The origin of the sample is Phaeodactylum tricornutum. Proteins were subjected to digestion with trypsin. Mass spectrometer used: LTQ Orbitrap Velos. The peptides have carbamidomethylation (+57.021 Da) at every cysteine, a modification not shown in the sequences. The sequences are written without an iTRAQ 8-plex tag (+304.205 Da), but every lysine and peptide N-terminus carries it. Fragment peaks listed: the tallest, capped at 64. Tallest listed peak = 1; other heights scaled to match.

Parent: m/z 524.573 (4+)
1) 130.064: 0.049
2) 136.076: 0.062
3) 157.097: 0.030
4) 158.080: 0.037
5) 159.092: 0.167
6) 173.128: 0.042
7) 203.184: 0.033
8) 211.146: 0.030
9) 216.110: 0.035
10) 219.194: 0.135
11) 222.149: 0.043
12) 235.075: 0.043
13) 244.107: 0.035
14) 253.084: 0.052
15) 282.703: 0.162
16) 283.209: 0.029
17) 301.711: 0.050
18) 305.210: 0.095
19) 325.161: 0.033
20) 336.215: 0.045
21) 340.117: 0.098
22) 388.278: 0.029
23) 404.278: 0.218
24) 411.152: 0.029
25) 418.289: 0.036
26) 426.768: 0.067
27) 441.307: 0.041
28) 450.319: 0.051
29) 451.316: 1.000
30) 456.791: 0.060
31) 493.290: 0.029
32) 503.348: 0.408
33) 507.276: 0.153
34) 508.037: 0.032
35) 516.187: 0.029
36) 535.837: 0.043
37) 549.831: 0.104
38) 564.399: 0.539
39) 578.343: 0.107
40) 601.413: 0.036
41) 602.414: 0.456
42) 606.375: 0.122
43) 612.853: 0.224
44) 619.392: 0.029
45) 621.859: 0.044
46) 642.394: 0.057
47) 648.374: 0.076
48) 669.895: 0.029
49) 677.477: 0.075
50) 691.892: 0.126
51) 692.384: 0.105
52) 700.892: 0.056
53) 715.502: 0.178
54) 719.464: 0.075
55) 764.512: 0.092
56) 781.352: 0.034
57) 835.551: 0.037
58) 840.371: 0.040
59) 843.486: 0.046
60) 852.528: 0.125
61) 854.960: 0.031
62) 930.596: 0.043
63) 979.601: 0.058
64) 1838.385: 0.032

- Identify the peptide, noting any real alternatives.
  VVVLGTGWGSASLLK (0.99)

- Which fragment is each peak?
  W immonium 159.092, GW-CO internal 216.110, GW internal 244.107, y2(2+) 282.703, intact tag 305.210, b1 404.278, y1 451.316, b2 503.348, y2 564.399, b3 602.414, y3 677.477, b4 715.502, y4 764.512, y5 835.551, b7 930.596, y7 979.601

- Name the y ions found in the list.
  y1, y2, y3, y4, y5 and y7.